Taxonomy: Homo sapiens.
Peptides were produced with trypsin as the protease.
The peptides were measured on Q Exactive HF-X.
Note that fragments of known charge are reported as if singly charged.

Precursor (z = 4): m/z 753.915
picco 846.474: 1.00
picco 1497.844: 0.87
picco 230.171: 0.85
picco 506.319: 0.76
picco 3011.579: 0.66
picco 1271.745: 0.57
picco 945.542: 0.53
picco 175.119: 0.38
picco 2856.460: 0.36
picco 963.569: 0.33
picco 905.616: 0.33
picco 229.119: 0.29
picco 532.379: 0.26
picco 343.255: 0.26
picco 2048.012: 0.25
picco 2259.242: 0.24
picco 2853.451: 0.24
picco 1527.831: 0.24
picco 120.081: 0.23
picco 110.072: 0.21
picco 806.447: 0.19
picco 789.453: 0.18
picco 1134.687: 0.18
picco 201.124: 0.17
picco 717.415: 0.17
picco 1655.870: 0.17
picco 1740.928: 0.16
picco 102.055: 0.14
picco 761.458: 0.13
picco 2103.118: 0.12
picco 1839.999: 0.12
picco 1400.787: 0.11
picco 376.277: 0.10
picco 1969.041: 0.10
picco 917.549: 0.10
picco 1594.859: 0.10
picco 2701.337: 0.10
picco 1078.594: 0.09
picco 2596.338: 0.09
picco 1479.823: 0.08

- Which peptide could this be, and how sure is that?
  * [TMT6plex]-LYPWGVVEVENPEHNDFLK[TMT6plex]LR [0.99]

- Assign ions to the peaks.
  - y1, 175.119
- y5, 905.616
- y7, 1134.687
- y8, 1271.745
- y9, 1400.787
- y10, 1497.844
- y11^2, 806.447
- y12, 1740.928
- y13, 1839.999
- y14, 1969.041
- b1, 343.255
- b2, 506.319
- b4, 789.453
- b5, 846.474
- b6, 945.542
- y10-H2O, 1479.823
- b12-H2O, 1594.859
- a4, 761.458
- a6, 917.549
- internal VE-CO, 201.124
- internal VE, 229.119
- Imm-E, 102.055
- Imm-H, 110.072
- Imm-F, 120.081
- whole tag, 230.171

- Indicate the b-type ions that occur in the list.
  b1, b2, b4, b5 and b6.

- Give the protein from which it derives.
  Septin-2 (SEPTIN2, Q15019), residues 257 to 277.

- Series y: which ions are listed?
  y1, y5, y7, y8, y9, y10, y11, y12, y13 and y14.